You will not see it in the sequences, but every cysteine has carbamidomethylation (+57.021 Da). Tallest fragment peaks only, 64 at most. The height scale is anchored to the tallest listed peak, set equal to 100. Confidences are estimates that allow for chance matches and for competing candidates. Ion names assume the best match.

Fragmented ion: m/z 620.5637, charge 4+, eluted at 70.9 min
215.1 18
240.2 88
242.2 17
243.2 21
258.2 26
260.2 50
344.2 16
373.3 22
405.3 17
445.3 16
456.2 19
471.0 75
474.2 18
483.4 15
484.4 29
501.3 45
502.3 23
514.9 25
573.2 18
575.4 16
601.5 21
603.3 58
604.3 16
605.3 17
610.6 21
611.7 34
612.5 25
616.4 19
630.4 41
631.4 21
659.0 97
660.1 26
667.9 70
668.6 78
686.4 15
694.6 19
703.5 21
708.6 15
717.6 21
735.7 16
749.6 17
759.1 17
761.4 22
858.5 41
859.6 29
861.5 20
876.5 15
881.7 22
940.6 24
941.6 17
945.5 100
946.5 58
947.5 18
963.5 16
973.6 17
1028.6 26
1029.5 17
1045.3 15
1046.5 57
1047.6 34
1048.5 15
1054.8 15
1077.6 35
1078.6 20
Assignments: 945.5 (y8), 659.0 (b11-H2O²⁺), 240.2 (b2-H2O), 667.9 (b11²⁺), 946.5 (y8 13C), 603.3 (b5-H2O), 1046.5 (y9), 260.2 (y2), 501.3 (y4), 858.5 (y7), 630.4 (y5), 1047.6 (y9 13C), 484.4 (y4-NH3), 859.6 (y7 13C), 1028.6 (y9-H2O), 258.2 (b2), 612.5 (y5-H2O), 761.4 (y6), 373.3 (y3), 610.6 (b10²⁺), 717.6 (b12²⁺), 243.2 (y2-NH3), 631.4 (y5 13C), 601.5 (b10-H2O²⁺), 616.4 (parent-H2O⁴⁺), 474.2 (b4), 973.6 (b8-H2O), 759.1 (b13-H2O²⁺), 242.2 (y2-H2O), 963.5 (a8), 708.6 (b12-H2O²⁺), 483.4 (y4-H2O)
Peptide matches:
#1 EKSEFKLELDDVTSN[-17.0265]MEQIIK [likely]
Neutral mass: 2478.226 Da

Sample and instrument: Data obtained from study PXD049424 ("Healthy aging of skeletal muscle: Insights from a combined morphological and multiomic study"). The specimen is from Homo sapiens. Experimental condition: material: skeletal muscle biopsy; clinical group: healthy (no neuromuscular disorder); extract: whole tissue protein lysate, tryptic digest. Proteolytic enzyme: trypsin. Instrument: Orbitrap Fusion Lumos (fragmentation by HCD). Fragment m/z values are accurate only to about 0.5.